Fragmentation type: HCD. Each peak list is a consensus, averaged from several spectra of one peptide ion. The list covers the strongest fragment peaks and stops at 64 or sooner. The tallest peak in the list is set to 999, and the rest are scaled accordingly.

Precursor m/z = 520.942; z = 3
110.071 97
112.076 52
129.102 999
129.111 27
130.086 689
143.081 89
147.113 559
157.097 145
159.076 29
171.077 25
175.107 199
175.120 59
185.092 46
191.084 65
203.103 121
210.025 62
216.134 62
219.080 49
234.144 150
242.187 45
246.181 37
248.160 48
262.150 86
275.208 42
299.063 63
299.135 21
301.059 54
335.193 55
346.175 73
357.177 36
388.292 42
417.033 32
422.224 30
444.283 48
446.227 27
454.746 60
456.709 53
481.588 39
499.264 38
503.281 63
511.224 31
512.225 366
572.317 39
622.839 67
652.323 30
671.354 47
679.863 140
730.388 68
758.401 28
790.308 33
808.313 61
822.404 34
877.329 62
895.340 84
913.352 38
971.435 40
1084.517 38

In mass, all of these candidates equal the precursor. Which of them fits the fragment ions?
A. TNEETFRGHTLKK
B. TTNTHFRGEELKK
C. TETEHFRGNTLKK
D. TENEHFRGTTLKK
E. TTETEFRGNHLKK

Answer: B

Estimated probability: 99%
Annotation: 110.071 immonium H | 129.102 y1-H2O+ | 129.111 immonium R | 130.086 y1-NH3+ | 147.113 y1+ | 175.107 a2+ | 185.092 b2-H2O+ | 203.103 b2+ | 275.208 y2+ | 299.135 b3-H2O+ | 388.292 y3+ | 572.317 y9++ | 622.839 y10++ | 671.354 y11-NH3++ | 679.863 y11++ | 730.388 y12++